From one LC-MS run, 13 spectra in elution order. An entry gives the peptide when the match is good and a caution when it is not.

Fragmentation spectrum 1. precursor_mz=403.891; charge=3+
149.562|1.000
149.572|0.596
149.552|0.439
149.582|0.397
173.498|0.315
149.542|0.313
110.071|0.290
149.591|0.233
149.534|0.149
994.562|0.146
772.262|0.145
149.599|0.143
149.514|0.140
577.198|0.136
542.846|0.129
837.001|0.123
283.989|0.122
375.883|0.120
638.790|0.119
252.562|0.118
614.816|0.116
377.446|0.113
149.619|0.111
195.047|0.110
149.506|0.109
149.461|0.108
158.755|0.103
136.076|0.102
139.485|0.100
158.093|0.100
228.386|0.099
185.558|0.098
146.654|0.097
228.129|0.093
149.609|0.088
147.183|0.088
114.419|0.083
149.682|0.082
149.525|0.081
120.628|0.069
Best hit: no peptide assigned
Measured neutral mass: 1208.651 Da

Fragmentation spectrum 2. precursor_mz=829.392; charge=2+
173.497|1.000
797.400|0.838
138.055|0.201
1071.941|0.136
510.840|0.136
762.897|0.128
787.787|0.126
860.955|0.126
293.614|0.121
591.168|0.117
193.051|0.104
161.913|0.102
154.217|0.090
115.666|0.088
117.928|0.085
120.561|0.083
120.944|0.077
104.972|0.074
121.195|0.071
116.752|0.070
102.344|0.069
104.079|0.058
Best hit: no reliable match
Measured neutral mass: 1656.769 Da

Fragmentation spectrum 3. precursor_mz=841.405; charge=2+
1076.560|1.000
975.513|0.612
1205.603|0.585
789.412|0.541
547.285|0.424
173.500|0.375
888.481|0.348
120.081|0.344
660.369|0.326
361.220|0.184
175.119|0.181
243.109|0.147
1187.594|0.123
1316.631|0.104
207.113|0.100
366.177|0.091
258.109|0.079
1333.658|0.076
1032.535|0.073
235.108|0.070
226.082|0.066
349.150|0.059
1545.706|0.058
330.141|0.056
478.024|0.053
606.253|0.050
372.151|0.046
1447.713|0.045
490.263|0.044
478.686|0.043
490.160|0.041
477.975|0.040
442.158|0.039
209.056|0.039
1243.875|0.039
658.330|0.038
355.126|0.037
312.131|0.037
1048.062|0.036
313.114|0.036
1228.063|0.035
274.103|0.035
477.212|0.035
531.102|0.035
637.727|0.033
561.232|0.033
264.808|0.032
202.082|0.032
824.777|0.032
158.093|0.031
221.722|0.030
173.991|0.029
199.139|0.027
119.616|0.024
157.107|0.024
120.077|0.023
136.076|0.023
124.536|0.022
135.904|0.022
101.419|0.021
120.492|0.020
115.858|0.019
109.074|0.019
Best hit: unidentified
Measured neutral mass: 1680.795 Da

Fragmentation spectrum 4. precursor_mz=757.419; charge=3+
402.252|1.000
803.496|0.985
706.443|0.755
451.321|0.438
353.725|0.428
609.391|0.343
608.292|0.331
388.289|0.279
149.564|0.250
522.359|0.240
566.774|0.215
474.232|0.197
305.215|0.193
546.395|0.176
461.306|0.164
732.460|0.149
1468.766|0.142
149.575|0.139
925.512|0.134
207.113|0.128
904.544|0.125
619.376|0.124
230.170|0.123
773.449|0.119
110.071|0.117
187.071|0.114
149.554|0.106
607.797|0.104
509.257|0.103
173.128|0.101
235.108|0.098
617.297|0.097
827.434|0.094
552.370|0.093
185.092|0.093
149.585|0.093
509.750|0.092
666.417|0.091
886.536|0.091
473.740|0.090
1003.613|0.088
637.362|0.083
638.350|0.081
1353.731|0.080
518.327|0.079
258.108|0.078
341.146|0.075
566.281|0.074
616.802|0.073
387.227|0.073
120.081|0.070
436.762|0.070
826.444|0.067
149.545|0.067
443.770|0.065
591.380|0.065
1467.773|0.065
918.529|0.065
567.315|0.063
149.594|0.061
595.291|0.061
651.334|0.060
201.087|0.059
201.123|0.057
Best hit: unidentified
Measured neutral mass: 2269.235 Da

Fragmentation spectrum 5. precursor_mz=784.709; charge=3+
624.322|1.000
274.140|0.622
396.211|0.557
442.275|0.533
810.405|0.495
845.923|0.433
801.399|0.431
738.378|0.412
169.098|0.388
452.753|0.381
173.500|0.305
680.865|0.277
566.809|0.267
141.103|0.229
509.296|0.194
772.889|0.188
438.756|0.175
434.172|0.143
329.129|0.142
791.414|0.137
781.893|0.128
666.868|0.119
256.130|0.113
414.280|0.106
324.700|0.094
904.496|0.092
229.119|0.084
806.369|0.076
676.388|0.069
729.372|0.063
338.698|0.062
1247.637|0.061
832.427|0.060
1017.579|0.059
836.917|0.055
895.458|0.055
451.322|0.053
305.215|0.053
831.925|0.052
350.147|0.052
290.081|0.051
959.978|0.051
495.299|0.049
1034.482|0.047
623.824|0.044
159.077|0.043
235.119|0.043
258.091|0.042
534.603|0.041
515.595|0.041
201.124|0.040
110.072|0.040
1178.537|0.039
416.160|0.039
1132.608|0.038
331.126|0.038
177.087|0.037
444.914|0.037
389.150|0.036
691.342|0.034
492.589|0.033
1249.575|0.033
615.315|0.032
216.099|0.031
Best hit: no confident match
Measured neutral mass: 2351.105 Da

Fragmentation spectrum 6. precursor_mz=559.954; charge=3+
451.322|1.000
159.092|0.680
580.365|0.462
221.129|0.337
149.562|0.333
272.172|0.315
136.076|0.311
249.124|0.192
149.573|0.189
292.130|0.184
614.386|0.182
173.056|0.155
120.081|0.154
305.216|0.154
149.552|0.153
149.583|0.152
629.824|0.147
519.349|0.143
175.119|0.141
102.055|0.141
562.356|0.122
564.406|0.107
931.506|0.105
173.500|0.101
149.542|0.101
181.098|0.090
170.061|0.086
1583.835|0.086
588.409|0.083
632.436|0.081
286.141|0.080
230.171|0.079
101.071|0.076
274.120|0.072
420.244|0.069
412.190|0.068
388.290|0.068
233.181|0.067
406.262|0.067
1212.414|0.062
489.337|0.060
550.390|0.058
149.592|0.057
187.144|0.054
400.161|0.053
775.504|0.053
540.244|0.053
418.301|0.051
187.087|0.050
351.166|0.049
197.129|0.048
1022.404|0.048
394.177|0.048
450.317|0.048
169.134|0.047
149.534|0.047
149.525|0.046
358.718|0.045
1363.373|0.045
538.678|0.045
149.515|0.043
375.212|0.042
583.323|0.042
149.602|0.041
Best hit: no confident match
Measured neutral mass: 1676.840 Da

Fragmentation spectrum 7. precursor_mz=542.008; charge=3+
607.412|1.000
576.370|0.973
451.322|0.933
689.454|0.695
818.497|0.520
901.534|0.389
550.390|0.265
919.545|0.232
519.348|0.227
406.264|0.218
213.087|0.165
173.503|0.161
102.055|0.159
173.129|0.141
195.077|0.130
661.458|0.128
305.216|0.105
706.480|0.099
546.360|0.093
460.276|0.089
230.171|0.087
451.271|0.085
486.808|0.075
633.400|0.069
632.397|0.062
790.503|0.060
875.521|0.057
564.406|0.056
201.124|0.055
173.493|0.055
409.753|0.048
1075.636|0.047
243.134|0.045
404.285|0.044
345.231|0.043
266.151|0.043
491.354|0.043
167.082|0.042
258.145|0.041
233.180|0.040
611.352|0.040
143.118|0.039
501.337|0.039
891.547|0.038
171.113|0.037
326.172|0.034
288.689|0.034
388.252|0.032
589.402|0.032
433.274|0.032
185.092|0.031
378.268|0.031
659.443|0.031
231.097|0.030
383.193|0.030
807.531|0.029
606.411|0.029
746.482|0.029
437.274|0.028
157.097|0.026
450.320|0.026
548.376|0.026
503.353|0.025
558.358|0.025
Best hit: (+304.21)-TLSREAPLK(+304.21) at M+1
Confidence in the match: 40%
Measured neutral mass: 1623.002 Da (M+1 peak)
Assignments: 102.055 (Imm-E) | 305.216 (tag ion) | 378.268 (a1+) | 406.264 (b1+) | 451.322 (y1+) | 491.354 (a2+) | 501.337 (b2-H2O+) | 519.348 (b2+) | 564.406 (y2+) | 661.458 (y3+)
Further peaks fit a co-eluting peptide: (+304.21)-TIGLETVGVK(+304.21) (3+, m/z 542.34): 550.390 (y2+) | 576.370 (b3+) | 607.412 (y3+) | 689.454 (b4+) | 706.480 (y4+) | 807.531 (y5+) | 818.497 (b5+) | 919.545 (b6+) | 1075.636 (b8+)

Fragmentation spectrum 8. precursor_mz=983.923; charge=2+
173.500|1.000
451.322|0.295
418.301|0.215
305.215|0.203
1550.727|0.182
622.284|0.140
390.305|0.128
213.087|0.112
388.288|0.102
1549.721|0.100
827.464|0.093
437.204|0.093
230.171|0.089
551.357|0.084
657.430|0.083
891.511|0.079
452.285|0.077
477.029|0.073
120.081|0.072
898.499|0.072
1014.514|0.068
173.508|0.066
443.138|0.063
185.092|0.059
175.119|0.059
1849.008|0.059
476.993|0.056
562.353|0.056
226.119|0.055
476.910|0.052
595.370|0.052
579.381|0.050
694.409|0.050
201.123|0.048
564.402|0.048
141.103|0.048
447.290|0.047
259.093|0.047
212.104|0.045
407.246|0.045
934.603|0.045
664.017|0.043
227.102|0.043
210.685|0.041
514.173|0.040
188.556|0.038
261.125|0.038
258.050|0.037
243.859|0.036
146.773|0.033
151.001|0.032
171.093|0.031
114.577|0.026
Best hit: none found
Measured neutral mass: 1965.831 Da

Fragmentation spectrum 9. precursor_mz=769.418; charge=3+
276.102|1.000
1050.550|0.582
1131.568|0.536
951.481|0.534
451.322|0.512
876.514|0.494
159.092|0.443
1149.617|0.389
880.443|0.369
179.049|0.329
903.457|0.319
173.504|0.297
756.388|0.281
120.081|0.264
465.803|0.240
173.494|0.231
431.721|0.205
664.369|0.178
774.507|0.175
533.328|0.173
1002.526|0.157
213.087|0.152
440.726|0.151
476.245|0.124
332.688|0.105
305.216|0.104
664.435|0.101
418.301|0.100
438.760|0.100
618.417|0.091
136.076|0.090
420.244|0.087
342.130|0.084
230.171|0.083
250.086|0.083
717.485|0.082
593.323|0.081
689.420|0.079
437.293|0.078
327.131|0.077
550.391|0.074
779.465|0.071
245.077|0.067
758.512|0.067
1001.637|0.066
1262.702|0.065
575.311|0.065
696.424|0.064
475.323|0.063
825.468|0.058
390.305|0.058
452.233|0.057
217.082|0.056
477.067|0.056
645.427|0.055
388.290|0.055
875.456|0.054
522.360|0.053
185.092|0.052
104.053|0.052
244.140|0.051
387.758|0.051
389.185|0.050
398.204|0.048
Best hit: unidentified
Measured neutral mass: 2305.232 Da

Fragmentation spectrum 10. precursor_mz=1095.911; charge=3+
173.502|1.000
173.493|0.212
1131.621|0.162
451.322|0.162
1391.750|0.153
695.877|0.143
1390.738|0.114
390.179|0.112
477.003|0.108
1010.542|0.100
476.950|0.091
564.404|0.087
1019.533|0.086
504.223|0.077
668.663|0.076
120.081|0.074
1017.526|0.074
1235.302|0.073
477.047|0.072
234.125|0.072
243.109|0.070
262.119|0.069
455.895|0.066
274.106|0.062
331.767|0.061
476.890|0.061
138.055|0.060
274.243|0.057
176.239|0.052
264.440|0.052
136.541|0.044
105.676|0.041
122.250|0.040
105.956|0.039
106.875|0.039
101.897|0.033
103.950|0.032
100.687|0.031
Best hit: unidentified
Measured neutral mass: 3284.711 Da

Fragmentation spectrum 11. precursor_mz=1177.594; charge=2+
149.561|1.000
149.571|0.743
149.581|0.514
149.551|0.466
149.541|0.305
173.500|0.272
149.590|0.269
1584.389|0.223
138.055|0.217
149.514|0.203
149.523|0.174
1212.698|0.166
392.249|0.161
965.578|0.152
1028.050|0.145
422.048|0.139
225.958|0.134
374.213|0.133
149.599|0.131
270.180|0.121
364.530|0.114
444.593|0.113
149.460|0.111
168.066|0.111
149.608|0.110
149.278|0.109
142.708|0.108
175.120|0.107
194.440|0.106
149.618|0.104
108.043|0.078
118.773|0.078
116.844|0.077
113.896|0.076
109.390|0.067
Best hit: none found
Measured neutral mass: 2353.173 Da

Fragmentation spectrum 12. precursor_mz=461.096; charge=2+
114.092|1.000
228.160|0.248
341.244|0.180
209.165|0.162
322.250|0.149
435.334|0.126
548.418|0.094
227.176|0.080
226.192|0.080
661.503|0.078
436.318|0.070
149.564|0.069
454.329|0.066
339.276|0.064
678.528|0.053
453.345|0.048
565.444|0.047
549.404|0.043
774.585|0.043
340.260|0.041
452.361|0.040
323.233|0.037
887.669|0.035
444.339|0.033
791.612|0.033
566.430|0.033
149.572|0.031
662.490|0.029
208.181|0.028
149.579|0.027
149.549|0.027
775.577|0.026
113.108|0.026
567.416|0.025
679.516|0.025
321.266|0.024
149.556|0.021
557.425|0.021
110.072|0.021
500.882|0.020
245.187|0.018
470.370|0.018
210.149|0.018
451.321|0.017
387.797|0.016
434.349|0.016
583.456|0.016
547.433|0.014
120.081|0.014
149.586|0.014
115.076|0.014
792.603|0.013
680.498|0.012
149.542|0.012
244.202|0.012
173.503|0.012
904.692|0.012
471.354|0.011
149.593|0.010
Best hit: none found
Measured neutral mass: 920.177 Da

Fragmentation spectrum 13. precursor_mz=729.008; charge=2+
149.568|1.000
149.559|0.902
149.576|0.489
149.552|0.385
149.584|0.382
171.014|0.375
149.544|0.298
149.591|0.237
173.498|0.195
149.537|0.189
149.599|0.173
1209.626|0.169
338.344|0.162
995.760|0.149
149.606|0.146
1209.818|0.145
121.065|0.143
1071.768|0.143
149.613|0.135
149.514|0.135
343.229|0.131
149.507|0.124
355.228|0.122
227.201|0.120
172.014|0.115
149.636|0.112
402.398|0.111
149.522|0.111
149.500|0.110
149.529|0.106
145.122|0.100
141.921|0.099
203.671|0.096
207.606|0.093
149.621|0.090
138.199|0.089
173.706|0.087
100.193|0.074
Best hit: unidentified
Measured neutral mass: 1456.001 Da

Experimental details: Sample: Mus musculus. Proteins were subjected to digestion with trypsin. The peptide ions were fragmented by HCD; the mass spectrometer was Orbitrap Fusion.